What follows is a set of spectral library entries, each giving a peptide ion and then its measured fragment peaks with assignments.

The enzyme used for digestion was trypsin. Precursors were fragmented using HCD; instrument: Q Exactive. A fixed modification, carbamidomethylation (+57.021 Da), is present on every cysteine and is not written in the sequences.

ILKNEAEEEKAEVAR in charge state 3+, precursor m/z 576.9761
102.056 10 imm. E
129.102 100
129.113 6 imm. R
175.119 13 y1
178.053 7
199.181 49 a2
210.025 26
212.023 6
216.098 7 int. NE-CO
227.175 7 b2
242.186 9 int. LK
244.093 9 int. NE
246.156 8 y2
315.130 8 int. NEA
337.202 7 y6++
345.224 14 y3
392.719 7 y7-H2O++
444.319 8
445.323 8
474.267 18 y4
495.911 9
501.588 15 y13+++
530.768 7 y9++
539.282 8 y14+++
545.305 51 y5
566.288 13 y10++
630.809 12 y11++
673.402 19 y6
679.316 9 y12-NH3++
687.829 49 y12++
743.362 13 y13-NH3++
751.877 58 y13++
802.442 17 y7
808.414 14 y14++
808.915 16 y14++ isotope
931.476 17 y8
1060.526 21 y9
1131.573 19 y10
1260.596 9 y11
1374.639 8 y12
Estimated probability: 99%

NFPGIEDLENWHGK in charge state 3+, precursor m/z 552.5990
102.056 14 imm. E
103.021 20
107.050 24
110.072 29 imm. H
120.081 100 imm. F
129.102 25 y1-H2O
130.065 32
130.086 19 y1-NH3
134.993 42
135.081 28
136.076 15
147.113 23 y1
155.081 44
163.111 39
175.086 23
178.053 83
180.103 48
204.134 21 y2
205.035 47
210.025 71
217.097 35
221.129 20
234.124 98 a2
239.106 19
246.080 24
261.127 22
262.056 19
262.140 15
278.052 24
280.067 16
341.193 27 y3
357.031 19
368.010 20
512.238 16 int. PGIED
641.323 24 y5
697.834 29 y12++
770.353 20 y6
998.460 15 y8
1127.515 22 y9
1128.501 20
Estimated probability: 99%

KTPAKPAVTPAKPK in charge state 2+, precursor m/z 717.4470
129.102 100 y1-H2O
141.102 4 int. PA-CO
147.113 9 y1
169.097 11 int. PA
178.054 6
199.109 4 int. TP
200.139 13 int. AK
212.140 5 b2-H2O
226.155 9 y2-H2O
244.166 45 y2
270.145 5 int. TPA
297.157 4
297.193 54 int. PAK
303.390 5
319.162 5
369.215 4 int. PAVT
372.260 5 y3
398.240 11 b4
518.833 9 y10++
526.334 12 b5
540.349 12 y5
564.353 4 int. PAKPAV
602.875 40 y12++
641.394 5 y6
649.106 4
653.398 8 y13++
665.398 21
674.384 17
700.357 21
708.436 9 prec-H2O++
894.543 7 b9
908.556 96 y9
961.571 8
1036.647 5 y10
1062.617 8 b11
1172.720 4 b12-H2O
1176.602 4
1190.740 16 b12
1191.725 6
1204.733 23 y12
Estimated probability: 99%